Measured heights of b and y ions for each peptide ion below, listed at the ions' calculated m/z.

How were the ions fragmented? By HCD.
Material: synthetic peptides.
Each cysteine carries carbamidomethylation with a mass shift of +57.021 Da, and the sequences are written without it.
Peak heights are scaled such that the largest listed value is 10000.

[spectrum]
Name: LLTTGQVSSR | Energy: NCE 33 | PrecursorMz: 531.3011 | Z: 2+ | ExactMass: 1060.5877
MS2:
175.1190	200 y1;
227.1754	3201 b2;
262.1510	300 y2;
328.2231	600 b3;
349.1830	1200 y3;
367.6932	300 y7++;
418.2170	400 y8++;
448.2514	1200 y4;
576.3100	800 y5;
633.3315	4099 y6;
734.3792	3701 y7;
835.4268	10000 y8;
948.5109	800 y9

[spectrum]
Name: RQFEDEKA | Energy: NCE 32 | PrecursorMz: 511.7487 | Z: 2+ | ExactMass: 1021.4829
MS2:
218.1499	1700 y2;
285.1670	300 b2;
347.1925	700 y3;
432.2354	1000 b3;
561.2780	1500 b4;
676.3049	10000 b5;
805.3475	7100 b6

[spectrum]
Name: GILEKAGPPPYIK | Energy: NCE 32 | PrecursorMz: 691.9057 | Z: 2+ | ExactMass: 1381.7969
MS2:
147.1128	3000 y1;
171.1128	2700 b2;
260.1969	2600 y2;
284.1969	4199 b3;
383.7265	500 b8++;
413.2395	2100 b4;
423.2602	800 y3;
432.2529	2000 b9++;
480.7793	600 b10++;
485.7896	2400 y9++;
520.3130	2100 y4;
550.3110	800 y10++;
562.3110	200 b11++;
606.8530	2900 y11++;
612.3715	3101 b6;
617.3657	3601 y5;
663.3950	200 y12++;
669.3930	2400 b7;
714.4185	7002 y6;
766.4457	600 b8;
771.4399	8701 y7;
842.4771	10000 y8;
863.4985	500 b9;
970.5720	5200 y9;
1099.6146	3701 y10;
1123.6146	2700 b11;
1212.6987	1801 y11;
1236.6987	1300 b12

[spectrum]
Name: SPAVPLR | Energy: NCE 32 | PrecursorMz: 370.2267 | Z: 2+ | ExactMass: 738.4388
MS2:
175.1190	2800 y1;
185.0921	2600 b2;
256.1292	3101 b3;
288.2030	300 y2;
326.7107	1899 y6++;
355.1976	200 b4;
385.2558	8301 y3;
484.3242	4299 y4;
555.3613	10000 y5;
565.3344	200 b6;
652.4141	800 y6

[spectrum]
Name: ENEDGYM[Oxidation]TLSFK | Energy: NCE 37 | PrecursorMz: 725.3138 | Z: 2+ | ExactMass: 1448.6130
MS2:
147.1128	5601 y1;
244.0928	3000 b2;
294.1812	5098 y2;
373.1354	200 b3;
381.2133	10000 y3;
494.2973	3501 y4;
595.3450	4399 y5;
742.3804	2600 y6;
905.4437	500 y7;
962.4652	1400 y8;
1077.4921	900 y9;
1206.5347	300 y10

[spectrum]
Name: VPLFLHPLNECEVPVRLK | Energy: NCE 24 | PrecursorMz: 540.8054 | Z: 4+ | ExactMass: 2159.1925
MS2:
147.1128	200 y1;
197.1284	1100 b2;
306.7132	3501 y5++;
310.2125	200 b3;
354.2156	300 b6++;
356.2474	800 y6++;
485.2659	2000 y12+++;
500.7841	200 y8++;
515.3664	200 y4;
530.9522	100 y13+++;
568.6469	400 y14+++;
580.8268	900 b10++;
612.4191	9902 y5;
617.6697	1500 y15+++;
622.3268	500 y10++;
655.3644	5801 y16+++;
660.8421	1500 b11++;
672.0363	500 b17+++;
678.8688	200 y11++;
687.7153	10000 y17+++;
707.4239	600 b6;
711.4875	300 y6;
725.3634	5898 b12++;
727.3952	1300 y12++;
774.8976	400 b13++;
795.9247	300 y13++;
852.4667	200 y14++;
926.0009	200 y15++

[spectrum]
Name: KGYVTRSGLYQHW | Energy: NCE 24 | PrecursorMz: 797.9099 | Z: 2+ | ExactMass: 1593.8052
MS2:
205.0972	100 y1;
342.1561	3101 y2;
349.1870	100 b3;
448.2554	200 b4;
470.2146	500 y3;
627.3355	700 b11++;
633.2780	400 y4;
695.8649	10000 b12++;
733.8624	2000 y12++;
746.3621	100 y5;
792.4363	200 b7;
803.3835	200 y6;
890.4155	300 y7;
962.5418	500 b9;
1046.5166	200 y8;
1125.6051	800 b10;
1147.5643	200 y9;
1246.6327	200 y10;
1253.6637	2100 b11

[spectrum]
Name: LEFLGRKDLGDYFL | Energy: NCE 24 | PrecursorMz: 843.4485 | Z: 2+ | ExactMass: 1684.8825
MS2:
622.8353	6665 b11++;
704.3670	6665 b12++;
722.3852	6665 y12++;
777.9012	10000 b13++

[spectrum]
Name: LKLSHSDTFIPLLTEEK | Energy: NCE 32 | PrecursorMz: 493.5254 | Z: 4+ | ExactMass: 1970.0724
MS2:
147.1128	1600 y1;
203.1026	200 y3++;
242.1863	500 b2;
253.6265	200 y4++;
276.1554	2800 y2;
310.1685	300 y5++;
355.2704	100 b3;
391.2138	500 b7++;
405.1980	1100 y3;
415.2369	4900 y7++;
441.7376	2000 b8++;
506.2457	8398 y4;
515.2719	9702 b9++;
571.8138	7998 b10++;
579.3613	200 b5;
619.3297	10000 y5;
620.3402	4500 b11++;
653.3505	200 y11++;
676.8823	300 b12++;
732.4138	3201 y6;
733.4243	1400 b13++;
781.4203	300 b7;
829.4666	5400 y7;
865.4540	400 y15++;
882.4680	1100 b8;
1029.5364	4700 b9;
1142.6205	900 b10

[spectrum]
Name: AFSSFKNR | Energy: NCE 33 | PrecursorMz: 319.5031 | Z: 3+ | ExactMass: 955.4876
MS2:
175.1190	4500 y1;
209.1321	300 y3++;
219.1128	300 b2;
282.6663	2300 y4++;
289.1619	4800 y2;
326.1823	2400 y5++;
369.6983	1899 y6++;
417.2568	10000 y3;
443.2325	200 y7++;
564.3253	6802 y4;
651.3573	5601 y5;
738.3893	4700 y6

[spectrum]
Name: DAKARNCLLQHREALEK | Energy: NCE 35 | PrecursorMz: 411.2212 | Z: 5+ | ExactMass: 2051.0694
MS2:
147.1128	10000 y1;
187.0713	2600 b2;
271.6559	400 b5++;
272.7975	200 b7+++;
276.1554	2800 y2;
294.8312	1400 y7+++;
295.1632	800 y5++;
315.1663	200 b3;
328.6774	1500 b6++;
373.2138	1801 y6++;
375.2121	400 y9+++;
389.2395	900 y3;
408.6927	6401 b7++;
412.9068	100 y10+++;
441.7432	7002 y7++;
460.2766	700 y4;
465.2347	2500 b8++;
466.2504	800 y11+++;
488.5931	500 b12+++;
505.7725	2600 y8++;
521.7767	600 b9++;
531.6073	1400 b13+++;
542.3045	200 b5;
555.2864	1400 b14+++;
556.2984	500 y13+++;
562.3146	2700 y9++;
579.9774	2400 y14+++;
589.3192	400 y5;
592.9811	100 b15+++;
618.8566	300 y10++;
622.6757	300 y15+++;
656.3475	200 b6;
732.3860	500 b12++;
745.4203	500 y6;
796.9073	900 b13++;
816.3781	200 b7;
832.4259	400 b14++;
882.4792	500 y7;
929.4622	400 b8;
1042.5463	200 b9

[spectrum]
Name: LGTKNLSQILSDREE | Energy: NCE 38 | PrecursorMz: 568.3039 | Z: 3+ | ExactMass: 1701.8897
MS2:
148.0604	2500 y1;
171.1128	1200 b2;
357.7109	300 b7++;
433.2041	2500 y3;
514.2984	1500 b5;
548.2311	1000 y4;
627.3824	900 b6;
635.2631	10000 y5;
714.4145	1200 b7;
748.3472	8101 y6;
842.4730	2100 b8;
861.4312	2700 y7;
955.5571	500 b9;
989.4898	500 y8

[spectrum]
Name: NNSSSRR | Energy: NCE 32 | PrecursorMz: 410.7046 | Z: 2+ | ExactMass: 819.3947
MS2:
175.1190	10000 y1;
229.0931	5400 b2;
253.1457	900 y4++;
296.6617	2100 y5++;
316.1252	900 b3;
353.6832	5098 y6++;
418.2521	600 y3;
505.2841	1899 y4;
592.3162	3201 y5;
646.2903	2600 b6;
706.3591	600 y6

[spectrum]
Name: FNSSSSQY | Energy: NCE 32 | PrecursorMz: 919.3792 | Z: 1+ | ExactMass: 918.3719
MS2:
262.1186	10000 b2;
310.1397	2600 y2;
349.1506	4299 b3;
436.1827	1500 b4;
523.2147	1200 b5;
610.2467	1000 b6